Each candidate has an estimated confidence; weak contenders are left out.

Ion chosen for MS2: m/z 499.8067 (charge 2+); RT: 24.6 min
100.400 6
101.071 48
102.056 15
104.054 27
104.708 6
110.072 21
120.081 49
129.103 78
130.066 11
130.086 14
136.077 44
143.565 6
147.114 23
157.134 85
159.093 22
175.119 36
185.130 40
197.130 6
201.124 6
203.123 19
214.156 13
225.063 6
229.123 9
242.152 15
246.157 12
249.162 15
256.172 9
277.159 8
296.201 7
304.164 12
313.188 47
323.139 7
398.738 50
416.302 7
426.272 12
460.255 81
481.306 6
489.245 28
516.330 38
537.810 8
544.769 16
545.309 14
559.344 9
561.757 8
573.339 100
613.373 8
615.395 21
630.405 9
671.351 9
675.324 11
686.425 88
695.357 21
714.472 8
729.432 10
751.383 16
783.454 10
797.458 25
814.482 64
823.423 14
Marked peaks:
y1 +R 175.119
y2 +E 304.164
y4 +GV 460.255
y5 +L 573.339
y6 +I 686.425
y7 +Q 814.482
b2 +AL 185.130
b3 +Q 313.188
b4 +I 426.272
y7-NH3 797.458
y7-H2O 2+ 398.738
a2 157.134
internal LQ-CO 214.156
internal LQ 242.152
Imm-Q 101.071
Imm-E 102.056
Putative peptide: ALQILGVER
Confidence: high
Modifications: none
Chemical formula: C44H79N13O13
Error: +6.8 ppm
Explained intensity: 52%
Protein: Anthranilate phosphoribosyltransferase (trpD, A0A8S0WPN4)
Position in protein: 207-215
Taxon: Acididesulfobacillus acetoxydans

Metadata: Organism: Acididesulfobacillus acetoxydans. Sample conditions: strain: DSM 29876; material: cells; medium: anoxic basal medium with glycerol and yeast extract; time: mid-exponential phase; treatment: sulfate as electron acceptor (20 mM sulfate). Peptides were generated by digestion with trypsin. Which instrument and fragmentation? Orbitrap Exploris 480 and HCD.